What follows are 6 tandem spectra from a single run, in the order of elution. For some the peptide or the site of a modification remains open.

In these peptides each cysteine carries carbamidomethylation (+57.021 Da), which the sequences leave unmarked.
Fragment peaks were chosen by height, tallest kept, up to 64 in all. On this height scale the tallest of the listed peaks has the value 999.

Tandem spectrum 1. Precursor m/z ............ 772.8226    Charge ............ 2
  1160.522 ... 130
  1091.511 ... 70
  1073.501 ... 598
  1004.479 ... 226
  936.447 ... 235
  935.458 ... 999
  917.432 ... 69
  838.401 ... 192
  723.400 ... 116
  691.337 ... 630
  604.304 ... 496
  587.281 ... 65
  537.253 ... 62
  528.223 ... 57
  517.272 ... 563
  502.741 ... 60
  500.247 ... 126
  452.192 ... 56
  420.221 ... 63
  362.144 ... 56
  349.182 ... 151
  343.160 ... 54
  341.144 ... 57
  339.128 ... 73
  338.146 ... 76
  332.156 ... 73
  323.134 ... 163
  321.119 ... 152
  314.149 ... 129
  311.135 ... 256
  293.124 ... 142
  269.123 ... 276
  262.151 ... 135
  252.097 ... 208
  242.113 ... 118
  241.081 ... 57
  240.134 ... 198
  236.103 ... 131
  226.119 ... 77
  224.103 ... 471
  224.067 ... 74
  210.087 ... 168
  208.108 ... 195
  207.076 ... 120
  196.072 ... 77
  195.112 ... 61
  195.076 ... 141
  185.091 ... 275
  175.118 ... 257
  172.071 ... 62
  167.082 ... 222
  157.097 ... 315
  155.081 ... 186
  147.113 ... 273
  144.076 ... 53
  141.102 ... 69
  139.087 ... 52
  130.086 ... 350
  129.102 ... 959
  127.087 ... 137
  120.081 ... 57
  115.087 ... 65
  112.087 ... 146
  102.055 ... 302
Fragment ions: y1 +R = 175.12; y2 +S = 262.15; y3 +S = 349.18; y4 +A = 420.22; y5 +P = 517.27; y6 +S = 604.30; y7 +S = 691.34; y8 +F = 838.40; y9 +P = 935.46; b2 +NG = 172.07; b3 +P = 269.12; y3-NH3 = 332.16; y5-NH3 = 500.25; y6-NH3 = 587.28; y10-H3PO4 = 1004.48; y10-H3PO4(2+) = 502.74; y11-H3PO4 = 1091.51; b3-NH3 = 252.10; b4-H2O = 338.15; b4-NH3 = 339.13; a2 = 144.08; int(GPS-H2O) = 224.10; int(GPS) = 242.11; int(SSPA) = 343.16; immonium R-NH3 = 112.09; immonium F = 120.08
Shortlist: {"NGPSSS[Phospho]PFSSPASSR": "99%"}
Mods: phosphorylation on S6 | Error: +0.1 ppm

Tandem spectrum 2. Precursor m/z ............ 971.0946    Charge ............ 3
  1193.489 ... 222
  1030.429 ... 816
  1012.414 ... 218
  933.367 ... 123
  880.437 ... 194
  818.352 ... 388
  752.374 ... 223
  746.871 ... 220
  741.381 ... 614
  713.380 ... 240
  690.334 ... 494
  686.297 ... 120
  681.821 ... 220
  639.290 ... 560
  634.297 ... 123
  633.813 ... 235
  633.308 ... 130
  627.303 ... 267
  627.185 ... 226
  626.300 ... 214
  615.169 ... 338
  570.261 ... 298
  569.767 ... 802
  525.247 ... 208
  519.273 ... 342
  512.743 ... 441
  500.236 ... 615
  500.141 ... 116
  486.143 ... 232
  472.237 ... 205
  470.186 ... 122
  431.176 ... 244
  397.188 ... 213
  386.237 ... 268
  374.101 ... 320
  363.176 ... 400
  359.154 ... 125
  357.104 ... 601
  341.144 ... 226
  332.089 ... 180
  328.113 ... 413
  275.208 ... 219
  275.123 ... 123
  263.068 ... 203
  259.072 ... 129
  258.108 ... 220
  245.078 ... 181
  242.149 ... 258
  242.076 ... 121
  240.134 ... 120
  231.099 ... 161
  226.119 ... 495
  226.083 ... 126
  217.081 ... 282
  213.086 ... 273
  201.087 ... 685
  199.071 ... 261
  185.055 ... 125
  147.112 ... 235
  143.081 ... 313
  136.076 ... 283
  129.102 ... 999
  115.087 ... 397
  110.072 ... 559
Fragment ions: y1 +K = 147.11; y2 +K = 275.21; y4 +DE = 519.27; y5 +D = 634.30; b3 +AGI = 242.15; b7 = 741.38; b12(2+) = 633.31; b13(2+) +N = 690.33; b14(2+) +L = 746.87; y1-H2O = 129.10; y3-H2O = 386.24; y7-H3PO4 = 818.35; y8-H3PO4 = 933.37; y9-H3PO4 = 1030.43; y10-H3PO4 = 1193.49; b10-NH3(2+) = 525.25; b13-NH3(2+) = 681.82; a7 = 713.38; int(PDD) = 328.11; int(PQH) = 363.18; int(PPMA) = 397.19; int(PQHH) = 500.24; int(PPMAQN) = 639.29; immonium H = 110.07; immonium Y = 136.08
Shortlist: {"AGIPQHHPPMAQNLQYPDDS[Phospho]DDEKK": "99%"}
Mods: phosphorylation on S20 | Error: -0.8 ppm | Organism: Homo sapiens

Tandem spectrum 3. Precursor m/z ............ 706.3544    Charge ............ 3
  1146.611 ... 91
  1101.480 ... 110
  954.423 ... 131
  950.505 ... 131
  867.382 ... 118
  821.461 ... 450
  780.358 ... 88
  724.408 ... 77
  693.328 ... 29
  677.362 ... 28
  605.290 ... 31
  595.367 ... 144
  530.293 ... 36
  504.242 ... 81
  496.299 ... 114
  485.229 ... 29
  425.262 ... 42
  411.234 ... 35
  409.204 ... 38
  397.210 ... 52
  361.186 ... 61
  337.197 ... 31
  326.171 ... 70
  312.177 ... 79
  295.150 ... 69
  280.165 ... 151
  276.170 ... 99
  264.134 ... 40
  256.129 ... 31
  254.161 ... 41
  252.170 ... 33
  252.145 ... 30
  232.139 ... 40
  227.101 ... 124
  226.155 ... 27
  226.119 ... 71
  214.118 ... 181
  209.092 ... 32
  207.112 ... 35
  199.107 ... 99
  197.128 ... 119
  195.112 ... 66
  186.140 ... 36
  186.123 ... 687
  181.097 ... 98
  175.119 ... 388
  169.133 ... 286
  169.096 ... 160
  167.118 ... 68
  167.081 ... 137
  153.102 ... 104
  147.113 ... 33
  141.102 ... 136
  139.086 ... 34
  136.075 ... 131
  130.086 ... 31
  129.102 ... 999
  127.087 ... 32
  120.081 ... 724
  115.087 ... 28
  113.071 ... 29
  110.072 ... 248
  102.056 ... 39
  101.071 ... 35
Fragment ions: y1 +R = 175.12; y2 +H = 312.18; y3 +I = 425.26; y4 +A = 496.30; y5 +V = 595.37; y6 +E = 724.41; y7 +P = 821.46; y7(2+) = 411.23; y8 +E = 950.51; b3(2+) +[Acetyl]-AFK = 195.11; b4 +D = 504.24; b5 +T = 605.29; y2-NH3 = 295.15; int(PVE) = 326.17; int(PEVA) = 397.21; immonium E = 102.06; immonium H = 110.07; immonium F = 120.08
Shortlist: {"[Acetyl]-AFKDTGKT[Phospho]PVEPEVAIHR": "99%"}
Mods: acetylation on the N-terminus and phosphorylation on T8 | Error: +2.8 ppm | Organism: Homo sapiens

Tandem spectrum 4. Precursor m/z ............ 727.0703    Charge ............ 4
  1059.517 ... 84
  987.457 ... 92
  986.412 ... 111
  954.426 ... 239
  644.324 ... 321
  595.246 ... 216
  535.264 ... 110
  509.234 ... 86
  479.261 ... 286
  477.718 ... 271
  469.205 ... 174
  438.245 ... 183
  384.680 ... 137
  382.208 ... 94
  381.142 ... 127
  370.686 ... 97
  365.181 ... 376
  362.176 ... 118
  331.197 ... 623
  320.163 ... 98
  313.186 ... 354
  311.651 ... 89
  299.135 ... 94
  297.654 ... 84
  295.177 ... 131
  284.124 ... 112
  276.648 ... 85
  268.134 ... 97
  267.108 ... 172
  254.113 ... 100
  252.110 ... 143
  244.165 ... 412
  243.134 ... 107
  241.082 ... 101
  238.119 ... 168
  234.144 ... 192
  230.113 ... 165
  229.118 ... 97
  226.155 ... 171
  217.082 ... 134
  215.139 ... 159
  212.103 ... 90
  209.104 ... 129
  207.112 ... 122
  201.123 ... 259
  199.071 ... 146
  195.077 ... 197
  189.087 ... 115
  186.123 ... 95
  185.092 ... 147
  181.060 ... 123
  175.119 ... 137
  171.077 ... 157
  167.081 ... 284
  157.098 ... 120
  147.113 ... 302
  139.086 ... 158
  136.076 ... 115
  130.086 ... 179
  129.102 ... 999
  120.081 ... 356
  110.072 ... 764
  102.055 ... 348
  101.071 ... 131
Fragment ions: y1 +K = 147.11; y2 +P = 244.17; y5 +PSS[Phospho] = 595.25; b4 = 438.25; b5(2+) +N = 276.65; b6(2+) +S = 320.16; b9 +EAD = 954.43; b9(2+) = 477.72; y1-H2O = 129.10; y1-NH3 = 130.09; y2-H2O = 226.16; y3-H3PO4 = 313.19; y3-H3PO4(2+) = 157.10; b5-NH3 = 535.26; b5-NH3(2+) = 268.13; b6-NH3(2+) = 311.65; b9-NH3(2+) = 469.21; int(EHEL) = 509.23; immonium E = 102.06; immonium H = 110.07; immonium F = 120.08
Shortlist: {"KTAHNSEADLEESFNEHELEPSS[Phospho]PK": "40%", "KTAHNSEADLEES[Phospho]FNEHELEPSSPK": "40%", "KTAHNSEADLEESFNEHELEPS[Phospho]SPK": "10%"}
Organism: Homo sapiens

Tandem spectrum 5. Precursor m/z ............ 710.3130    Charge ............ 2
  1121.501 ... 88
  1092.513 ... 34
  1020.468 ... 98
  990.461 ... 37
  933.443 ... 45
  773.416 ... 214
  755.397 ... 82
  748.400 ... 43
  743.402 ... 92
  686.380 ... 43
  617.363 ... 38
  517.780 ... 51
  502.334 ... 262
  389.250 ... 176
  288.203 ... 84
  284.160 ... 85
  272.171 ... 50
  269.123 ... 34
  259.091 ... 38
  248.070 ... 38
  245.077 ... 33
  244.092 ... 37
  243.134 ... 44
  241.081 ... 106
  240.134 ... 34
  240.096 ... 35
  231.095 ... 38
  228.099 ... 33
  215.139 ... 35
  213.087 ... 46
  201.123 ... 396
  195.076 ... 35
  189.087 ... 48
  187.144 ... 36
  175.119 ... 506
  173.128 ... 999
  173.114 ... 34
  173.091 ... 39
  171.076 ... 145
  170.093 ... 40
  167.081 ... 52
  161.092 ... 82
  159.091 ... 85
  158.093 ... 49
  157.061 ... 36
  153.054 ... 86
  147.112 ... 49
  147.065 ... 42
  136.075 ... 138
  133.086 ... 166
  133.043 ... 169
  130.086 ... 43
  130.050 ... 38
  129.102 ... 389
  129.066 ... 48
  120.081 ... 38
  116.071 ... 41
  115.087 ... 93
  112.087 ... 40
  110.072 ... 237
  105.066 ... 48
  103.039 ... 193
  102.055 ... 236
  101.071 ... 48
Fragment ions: y1 +R = 175.12; y2 +L = 288.20; y3 +T = 389.25; y4 +I = 502.33; y5 +D = 617.36; b2 +SL = 201.12; y1-NH3 = 158.09; y6-H3PO4 = 686.38; y7-H3PO4 = 773.42; y8-H3PO4 = 933.44; y9-H3PO4 = 1020.47; b3-H2O = 284.16; a2 = 173.13; int(TS-CO) = 161.09; int(TS-H2O) = 171.08; int(LT-CO) = 187.14; int(TS) = 189.09; int(LT) = 215.14; int(SC) = 248.07; immonium R-NH3 = 112.09; immonium C(cam) = 133.04
Shortlist: {"SLTSCSS[Phospho]DITLR": "70%", "SLTSCS[Phospho]SDITLR": "25%"}
Organism: Homo sapiens

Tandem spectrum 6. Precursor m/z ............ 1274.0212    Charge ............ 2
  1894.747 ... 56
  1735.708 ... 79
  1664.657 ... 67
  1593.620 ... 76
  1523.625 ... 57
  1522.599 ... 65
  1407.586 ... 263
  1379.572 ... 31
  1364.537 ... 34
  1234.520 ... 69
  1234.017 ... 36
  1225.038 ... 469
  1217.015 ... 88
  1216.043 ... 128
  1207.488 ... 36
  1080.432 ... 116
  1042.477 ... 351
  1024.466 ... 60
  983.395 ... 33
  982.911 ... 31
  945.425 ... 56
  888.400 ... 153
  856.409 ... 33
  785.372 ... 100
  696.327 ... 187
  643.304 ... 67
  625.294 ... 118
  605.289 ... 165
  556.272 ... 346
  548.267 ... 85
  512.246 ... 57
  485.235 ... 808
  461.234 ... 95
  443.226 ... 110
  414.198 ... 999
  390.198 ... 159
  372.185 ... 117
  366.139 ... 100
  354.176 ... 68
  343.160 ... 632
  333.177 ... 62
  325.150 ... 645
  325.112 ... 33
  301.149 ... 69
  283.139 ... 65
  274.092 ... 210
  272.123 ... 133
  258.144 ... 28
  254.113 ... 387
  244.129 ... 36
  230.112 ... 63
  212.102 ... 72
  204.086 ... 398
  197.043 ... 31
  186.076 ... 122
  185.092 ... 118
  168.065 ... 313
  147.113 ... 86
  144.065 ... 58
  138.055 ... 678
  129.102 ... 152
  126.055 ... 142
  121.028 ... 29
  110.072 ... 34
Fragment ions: y1 +K = 147.11; y3 +GE = 333.18; y4 +G = 390.20; y5 +A = 461.23; y6 +S = 548.27; y7 +G = 605.29; y10 +PGE = 888.40; y11 +G = 945.43; y12 +P = 1042.48; b3 +AAS = 230.11; b4 +A = 301.15; b5 +A = 372.19; b6 +A = 443.23; y1-H2O = 129.10; y2-H2O = 258.14; y12-H2O = 1024.47; b3-H2O = 212.10; b4-H2O = 283.14; b5-H2O = 354.18; b18-H3PO4 = 1407.59; prec-H3PO4(2+) = 1225.04
Shortlist: {"AASAAAAS[Phospho]AAAASAASGS[Phospho]PGPGEGSAGGEK": "55%", "AASAAAAS[Phospho]AAAASAAS[Phospho]GSPGPGEGSAGGEK": "15%", "AASAAAASAAAAS[Phospho]AASGS[Phospho]PGPGEGSAGGEK": "10%"}

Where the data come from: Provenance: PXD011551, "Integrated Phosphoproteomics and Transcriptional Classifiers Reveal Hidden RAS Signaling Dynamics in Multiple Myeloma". The sample was sourced from Homo sapiens. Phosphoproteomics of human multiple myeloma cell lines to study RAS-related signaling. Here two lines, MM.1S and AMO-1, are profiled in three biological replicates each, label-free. Conditions of this sample: health: multiple myeloma; strain: MM.1S; extract: phosphopeptide enrichment (Fe3+-IMAC). Digest: trypsin. The spectra come from Q Exactive Plus, and fragmentation was by HCD.